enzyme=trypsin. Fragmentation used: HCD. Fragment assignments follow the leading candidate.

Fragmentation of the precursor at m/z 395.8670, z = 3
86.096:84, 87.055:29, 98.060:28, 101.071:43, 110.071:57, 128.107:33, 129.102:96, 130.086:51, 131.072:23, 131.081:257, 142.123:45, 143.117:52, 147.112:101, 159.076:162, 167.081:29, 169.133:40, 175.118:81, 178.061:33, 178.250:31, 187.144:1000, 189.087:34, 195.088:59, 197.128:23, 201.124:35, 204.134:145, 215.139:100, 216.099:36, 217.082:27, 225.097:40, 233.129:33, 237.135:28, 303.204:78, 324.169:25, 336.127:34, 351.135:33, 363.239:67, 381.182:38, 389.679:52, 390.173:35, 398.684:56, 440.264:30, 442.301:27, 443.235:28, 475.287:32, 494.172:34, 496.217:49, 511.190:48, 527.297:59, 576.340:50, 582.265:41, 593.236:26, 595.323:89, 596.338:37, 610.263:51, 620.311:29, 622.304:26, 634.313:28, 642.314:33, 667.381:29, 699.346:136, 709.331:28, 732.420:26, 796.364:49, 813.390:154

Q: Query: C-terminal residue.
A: K, lysine.

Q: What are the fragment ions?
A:
y_1+ +K 147.112
y_2+ +G 204.134
y_3+ +V 303.204
y_4+ +H 440.264
y_5+ +S 527.297
y_6+ +D 642.314
y_7+ +G 699.346
y_8+ +N 813.390
b_2+ +TI 215.139
y_1-H2O+ 129.102
y_1-NH3+ 130.086
y_8-NH3+ 796.364
y_8-NH3++ 398.684
b_2-H2O+ 197.128
a_2+ 187.144
internal-SA-CO 131.081
internal-SA 159.076
internal-IS 201.124
internal-SH 225.097
internal-HV 237.135
internal-SHV 324.169
immonium L/I 86.096
immonium N 87.055
immonium H 110.071

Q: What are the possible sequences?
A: TISANGDSHVGK, probability 0.99

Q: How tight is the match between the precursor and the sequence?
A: The theoretical value, m/z 395.8668, yields a relative error of +0.5 ppm.